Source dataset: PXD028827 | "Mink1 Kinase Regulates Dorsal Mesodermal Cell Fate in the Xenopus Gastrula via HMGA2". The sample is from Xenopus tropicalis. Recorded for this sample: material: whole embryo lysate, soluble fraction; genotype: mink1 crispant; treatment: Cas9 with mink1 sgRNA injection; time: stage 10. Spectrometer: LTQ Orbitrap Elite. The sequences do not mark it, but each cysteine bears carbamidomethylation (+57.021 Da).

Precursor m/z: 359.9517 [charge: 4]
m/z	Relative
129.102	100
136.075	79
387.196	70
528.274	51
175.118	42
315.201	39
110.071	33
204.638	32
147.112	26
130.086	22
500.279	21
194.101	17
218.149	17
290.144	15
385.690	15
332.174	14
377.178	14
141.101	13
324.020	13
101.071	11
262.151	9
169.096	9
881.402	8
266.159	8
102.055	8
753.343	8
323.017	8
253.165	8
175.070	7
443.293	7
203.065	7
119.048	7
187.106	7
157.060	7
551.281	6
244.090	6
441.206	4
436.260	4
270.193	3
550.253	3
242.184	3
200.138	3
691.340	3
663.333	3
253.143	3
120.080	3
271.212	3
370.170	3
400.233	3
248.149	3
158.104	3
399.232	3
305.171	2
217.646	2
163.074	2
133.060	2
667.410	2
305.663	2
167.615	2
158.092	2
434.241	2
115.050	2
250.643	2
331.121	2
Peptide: HKGLDSN(+0.98)QLKPAK
Est. probability: 95%
Modifications: deamidation on N7
Theoretical neutral mass: 1435.7783 Da
Error: -0.4 ppm
Share of listed intensity explained: 39%
Measured neutral mass: 1435.778 Da
Annotated peaks: 101.071 -> imm. Q, 110.071 -> imm. H, 129.102 -> y1-H2O, 130.086 -> y1-NH3, 147.112 -> y1, 158.104 -> y3 2+, 200.138 -> y2-H2O, 218.149 -> y2, 248.149 -> b2-H2O, 266.159 -> b2, 305.171 -> b3-H2O, 315.201 -> y3, 331.121 -> internal-SN(+0.98)Q, 377.178 -> b7 2+, 400.233 -> y7 2+, 436.260 -> b4, 441.206 -> b8 2+, 443.293 -> y4, 551.281 -> b5, 667.410 -> y6-NH3, 753.343 -> b7, 881.402 -> b8